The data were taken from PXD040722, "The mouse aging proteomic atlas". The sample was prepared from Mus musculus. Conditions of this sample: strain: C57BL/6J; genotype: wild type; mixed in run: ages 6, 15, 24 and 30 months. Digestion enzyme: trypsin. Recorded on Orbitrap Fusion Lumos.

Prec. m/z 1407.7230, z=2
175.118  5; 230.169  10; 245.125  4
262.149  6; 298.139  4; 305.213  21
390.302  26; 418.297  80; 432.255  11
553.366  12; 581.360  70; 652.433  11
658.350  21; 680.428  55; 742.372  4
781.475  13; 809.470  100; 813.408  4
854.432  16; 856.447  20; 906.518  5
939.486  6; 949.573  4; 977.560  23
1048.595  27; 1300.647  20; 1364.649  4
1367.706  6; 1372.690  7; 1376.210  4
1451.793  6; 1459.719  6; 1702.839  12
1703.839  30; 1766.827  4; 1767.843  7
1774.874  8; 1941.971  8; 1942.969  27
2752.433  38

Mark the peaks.
175.118 y1, 262.149 y2, 432.255 y4, 658.350 y6, 856.447 y8, 1364.649 y12, 1766.827 y16, 418.297 b1, 581.360 b2, 680.428 b3, 809.470 b4, 906.518 b5, 977.560 b6, 1048.595 b7, 245.125 y2-NH3, 742.372 y7-NH3, 939.486 y9-CH4SO, 1300.647 y12-CH4SO, 1702.839 y16-CH4SO, 1941.971 y19-CH4SO, 390.302 a1, 553.366 a2, 652.433 a3, 781.475 a4, 298.139 internal EPA, 305.213 whole tag, 1767.843 y16 isotope

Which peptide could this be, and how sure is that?
(+304.21)-LYVEPAAPFSAPTYM(+15.99)PTPEAVSR (high, 99%)

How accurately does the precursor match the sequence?
m/z (calc) = 1407.7208; error = +1.6 ppm.

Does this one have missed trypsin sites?
No missed sites.

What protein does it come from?
Titin (Ttn, A2ASS6), residues 1381 to 1403.

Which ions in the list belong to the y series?
y1, y2, y4, y6, y8, y12 and y16.